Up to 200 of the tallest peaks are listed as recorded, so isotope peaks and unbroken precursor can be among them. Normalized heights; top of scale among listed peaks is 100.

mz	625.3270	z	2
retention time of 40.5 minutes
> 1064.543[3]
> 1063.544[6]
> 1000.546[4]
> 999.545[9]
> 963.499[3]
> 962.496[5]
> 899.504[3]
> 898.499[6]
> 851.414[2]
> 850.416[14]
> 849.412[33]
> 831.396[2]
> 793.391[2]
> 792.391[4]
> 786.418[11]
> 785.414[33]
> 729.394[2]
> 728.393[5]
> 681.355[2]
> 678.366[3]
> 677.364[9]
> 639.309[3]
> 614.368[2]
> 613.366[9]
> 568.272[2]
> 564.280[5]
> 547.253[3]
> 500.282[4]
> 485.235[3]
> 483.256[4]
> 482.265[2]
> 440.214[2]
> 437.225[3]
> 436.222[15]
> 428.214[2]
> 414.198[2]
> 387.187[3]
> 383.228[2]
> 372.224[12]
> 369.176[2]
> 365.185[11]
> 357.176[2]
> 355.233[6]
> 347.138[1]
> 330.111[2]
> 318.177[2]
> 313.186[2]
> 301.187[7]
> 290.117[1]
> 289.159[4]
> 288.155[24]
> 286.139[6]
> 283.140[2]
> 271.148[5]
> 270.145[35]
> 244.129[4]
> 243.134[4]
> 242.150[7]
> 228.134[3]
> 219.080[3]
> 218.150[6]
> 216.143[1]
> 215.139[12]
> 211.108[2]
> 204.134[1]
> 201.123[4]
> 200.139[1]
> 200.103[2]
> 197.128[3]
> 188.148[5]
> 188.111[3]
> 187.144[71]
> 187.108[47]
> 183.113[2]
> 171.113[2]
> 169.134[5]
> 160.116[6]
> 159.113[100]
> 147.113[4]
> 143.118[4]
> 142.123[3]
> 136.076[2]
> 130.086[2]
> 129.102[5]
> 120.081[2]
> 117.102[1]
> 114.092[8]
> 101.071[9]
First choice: SVTIGDLQAM(ox)AK 99%
Elemental formula: C52H92N14O19S | Mass error: +0.8 ppm | Matched intensity: 90% | Bonds covered: 10 of 11 | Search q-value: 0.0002 | Observed mass: 1248.639 Da | Stretches of unproven order: S1-V2
Interpreted peaks: 101.071 = immonium Q; 129.102 = y1-18; 130.086 = y1-17; 143.118 = internal IG-28; 147.113 = y1; 159.113 = a2; 160.116 = a2 iso1; 171.113 = internal IG; 187.108 = b2; 187.144 = internal TI-28; 188.111 = b2 iso1; 188.148 = internal TI-28 iso1; 197.128 = internal TI-18; 200.103 = internal QA; 200.139 = y2-18; 201.123 = y2-17; 215.139 = internal TI; 216.143 = internal TI iso1; 218.150 = y2; 219.080 = internal AM(ox); 242.150 = internal LQ; 270.145 = b3-18; 271.148 = b3-18 iso1; 286.139 = internal IGD; 288.155 = b3; 289.159 = b3 iso1; 290.117 = internal AM(ox)A; 301.187 = y3-64; 313.186 = internal LQA; 347.138 = internal QAM(ox); 357.176 = internal DLQ; 365.185 = y3; 372.224 = y4-64; 383.228 = b4-18; 387.187 = internal TIGD; 414.198 = internal GDLQ; 428.214 = internal DLQA; 436.222 = y4; 437.225 = y4 iso1; 500.282 = y5-64; 547.253 = y5-17; 564.280 = y5; 613.366 = y6-64; 614.368 = y6-64 iso1; 677.364 = y6; 678.366 = y6 iso1; 728.393 = y7-64; 729.394 = y7-64 iso1; 785.414 = y8-64; 786.418 = y8-64 iso1; 792.391 = y7; 793.391 = y7 iso1; 831.396 = y8-18; 849.412 = y8; 850.416 = y8 iso1; 851.414 = y8 iso2; 898.499 = y9-64; 899.504 = y9-64 iso1; 962.496 = y9; 963.499 = y9 iso1; 999.545 = y10-64; 1000.546 = y10-64 iso1; 1063.544 = y10; 1064.543 = y10 iso1

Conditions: Sample from Synechococcus elongatus PCC 7942 = FACHB-805. The proteins underwent trypsin digestion. Which instrument? Q Exactive.